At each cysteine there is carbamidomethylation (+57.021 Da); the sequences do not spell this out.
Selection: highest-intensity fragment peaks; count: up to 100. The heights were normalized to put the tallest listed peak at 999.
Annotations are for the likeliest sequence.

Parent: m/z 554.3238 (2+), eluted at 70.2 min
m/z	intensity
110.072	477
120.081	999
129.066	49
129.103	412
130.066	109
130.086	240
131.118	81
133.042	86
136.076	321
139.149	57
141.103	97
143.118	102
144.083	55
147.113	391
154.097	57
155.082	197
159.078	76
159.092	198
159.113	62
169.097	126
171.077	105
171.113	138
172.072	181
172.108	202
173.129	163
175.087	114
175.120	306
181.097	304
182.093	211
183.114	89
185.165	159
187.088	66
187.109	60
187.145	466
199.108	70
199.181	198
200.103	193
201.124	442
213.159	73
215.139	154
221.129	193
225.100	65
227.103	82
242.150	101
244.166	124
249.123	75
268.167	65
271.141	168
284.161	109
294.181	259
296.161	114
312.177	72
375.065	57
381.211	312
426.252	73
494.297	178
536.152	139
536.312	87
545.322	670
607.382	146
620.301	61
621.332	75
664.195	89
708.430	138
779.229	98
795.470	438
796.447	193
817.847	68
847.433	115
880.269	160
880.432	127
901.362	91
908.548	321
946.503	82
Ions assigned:
  120.081 imm F
  129.103 y1-H2O
  130.086 y1-NH3
  147.113 y1
  172.108 a2
  182.093 b2-H2O
  200.103 b2
  294.181 y2
  296.161 b3-NH3
  381.211 y3
  494.297 y4
  545.322 prec-H2O++
  607.382 y5
  708.430 y6
  795.470 y7
  796.447 b8-H2O
  908.548 y8
Proposed peptide: QALSTLLSFK - 99%
PTMs: none
Formula: C51H86N12O15
Monoisotopic mass: 1106.6336 Da
Explained intensity: 42%
Backbone bonds with an ion: 8 of 9
Source protein: Small subunit processome component 20 homolog isoform X1 (utp20, A0AA54FQ89)
Residues: 561-570
Observed mass: 1106.633 Da
Order taken from the database: Q1-A2

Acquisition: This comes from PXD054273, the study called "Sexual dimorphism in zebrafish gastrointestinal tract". The biological material was derived from Danio rerio. Experimental condition: material: gastrointestinal tract. Proteins were subjected to digestion with trypsin. Acquisition details: instrument Q Exactive HF, fragmentation HCD.